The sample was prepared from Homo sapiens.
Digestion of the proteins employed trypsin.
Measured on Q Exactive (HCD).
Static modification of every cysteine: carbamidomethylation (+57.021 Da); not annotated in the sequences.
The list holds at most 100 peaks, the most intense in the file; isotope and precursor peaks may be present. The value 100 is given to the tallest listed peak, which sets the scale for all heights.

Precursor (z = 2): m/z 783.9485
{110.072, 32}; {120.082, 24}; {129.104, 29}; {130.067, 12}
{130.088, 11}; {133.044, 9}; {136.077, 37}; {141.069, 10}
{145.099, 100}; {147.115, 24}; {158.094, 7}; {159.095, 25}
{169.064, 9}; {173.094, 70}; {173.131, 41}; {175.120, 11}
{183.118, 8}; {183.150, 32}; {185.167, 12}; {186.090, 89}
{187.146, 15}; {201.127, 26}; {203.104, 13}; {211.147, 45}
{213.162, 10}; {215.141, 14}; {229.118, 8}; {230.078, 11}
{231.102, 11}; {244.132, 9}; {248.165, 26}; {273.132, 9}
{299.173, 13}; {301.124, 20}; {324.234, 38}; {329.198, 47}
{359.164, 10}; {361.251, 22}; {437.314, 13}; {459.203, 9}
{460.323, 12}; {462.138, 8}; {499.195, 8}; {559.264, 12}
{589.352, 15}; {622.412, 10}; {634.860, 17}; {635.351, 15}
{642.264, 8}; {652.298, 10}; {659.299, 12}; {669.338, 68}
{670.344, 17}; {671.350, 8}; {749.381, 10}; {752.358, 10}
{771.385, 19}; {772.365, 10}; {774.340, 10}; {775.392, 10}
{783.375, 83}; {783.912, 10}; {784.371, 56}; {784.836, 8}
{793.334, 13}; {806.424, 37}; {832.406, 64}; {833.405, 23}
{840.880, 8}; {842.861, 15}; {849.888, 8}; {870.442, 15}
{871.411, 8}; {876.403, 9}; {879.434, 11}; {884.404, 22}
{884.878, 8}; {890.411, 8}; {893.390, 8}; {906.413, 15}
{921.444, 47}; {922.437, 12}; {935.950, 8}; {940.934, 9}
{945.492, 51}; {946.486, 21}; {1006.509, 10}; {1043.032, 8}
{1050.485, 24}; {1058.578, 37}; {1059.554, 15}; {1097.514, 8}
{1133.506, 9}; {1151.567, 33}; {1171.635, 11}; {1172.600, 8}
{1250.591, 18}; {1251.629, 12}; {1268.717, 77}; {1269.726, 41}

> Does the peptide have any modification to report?
Negative.

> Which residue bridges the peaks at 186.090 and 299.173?
The spacing comes out at 113.083. That corresponds to leucine or isoleucine (L/I), residue mass 113.084.

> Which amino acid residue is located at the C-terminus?
R, that is, arginine.

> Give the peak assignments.
* 186.090 = b2
* 1268.717 = y11
* 669.338 = y6
* 832.406 = y7
* 945.492 = y8
* 329.198 = y3
* 1269.726 = y11 isotope
* 324.234 = int(IPL)
* 136.077 = Imm-Y
* 1058.578 = y9
* 833.405 = y7 isotope
* 634.860 = y11++
* 670.344 = y6 isotope
* 299.173 = b3
* 175.120 = y1
* 169.064 = b2-NH3
* 671.350 = y6 2nd isotope
* 158.094 = a2

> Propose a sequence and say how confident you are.
ANIPLLLYPQDGPR, 0.99

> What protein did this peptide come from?
Prosaposin (PSAP, P07602), residues 173 to 186.

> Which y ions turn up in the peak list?
y1, y3, y6, y7, y8, y9 and y11.

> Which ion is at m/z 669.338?
The ion y6 accounts for m/z 669.338: the last 6 residues (PQDGPR), charge 1+.

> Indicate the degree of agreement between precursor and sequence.
The computed m/z is 783.9356; the error is therefore +16.5 ppm.